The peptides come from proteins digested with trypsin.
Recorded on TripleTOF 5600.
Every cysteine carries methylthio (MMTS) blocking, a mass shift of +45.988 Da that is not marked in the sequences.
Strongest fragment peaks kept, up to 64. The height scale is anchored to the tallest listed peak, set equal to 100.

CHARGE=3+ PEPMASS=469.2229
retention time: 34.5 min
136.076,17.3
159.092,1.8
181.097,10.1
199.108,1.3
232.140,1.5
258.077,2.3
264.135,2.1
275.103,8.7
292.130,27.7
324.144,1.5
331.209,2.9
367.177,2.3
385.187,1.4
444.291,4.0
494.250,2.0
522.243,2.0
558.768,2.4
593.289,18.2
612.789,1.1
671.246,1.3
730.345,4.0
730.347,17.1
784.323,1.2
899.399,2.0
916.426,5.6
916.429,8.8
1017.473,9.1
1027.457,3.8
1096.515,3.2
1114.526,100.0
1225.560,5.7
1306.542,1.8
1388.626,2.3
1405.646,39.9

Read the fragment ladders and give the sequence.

Precursor neutral mass is 1404.647 Da (m/z 469.2229, charge state 3+).

Stepping through the y ions from the C-terminus, beginning from water plus a proton (19.018):
y2 232.140: +213.122 = a gap that fits G + R, or N + V (order open)
y3 331.209: +99.069 = V
y4 444.291: +113.082 = L/I
y5 593.289: +148.998 = C(+45.99)
y6 730.347: +137.058 = H
y7 916.429: +186.082 = W
y8 1017.473: +101.044 = T
y9 1114.526: +97.053 = P
End of the y ladder to MH+: 291.13 = a gap that fits Q + Y (order open)

Together the steps give (291.13 Da)PTWHCLV(213.122 Da), with each open stretch written as its mass. Any L could be I.

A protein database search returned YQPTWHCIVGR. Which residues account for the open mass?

The gap of 291.13 is YQ, calculated 291.122.
The gap of 213.122 is GR, calculated 213.123.
The whole peptide comes to 1404.643 Da, against 1404.647 measured.

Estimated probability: 99%
Peak labels: y(2) at 232.140, y(3) at 331.209, y(4) at 444.291, y(5) at 593.289, y(6) at 730.347, y(7) at 916.429, y(8) at 1017.473, y(9) at 1114.526, b(2) at 292.130, y(7)-NH3 at 899.399, y(9)-H2O at 1096.515, y(10)-NH3 at 1225.560, y(10)-H2O²⁺ at 612.789, b(2)-NH3 at 275.103, a(2) at 264.135, prec at 1405.646, PT-H2O internal at 181.097, PT internal at 199.108, WH internal at 324.144, PTW-H2O internal at 367.177, PTW internal at 385.187, PTWH internal at 522.243, PTWHC internal at 671.246, PTWHCI internal at 784.323, immonium Y at 136.076, immonium W at 159.092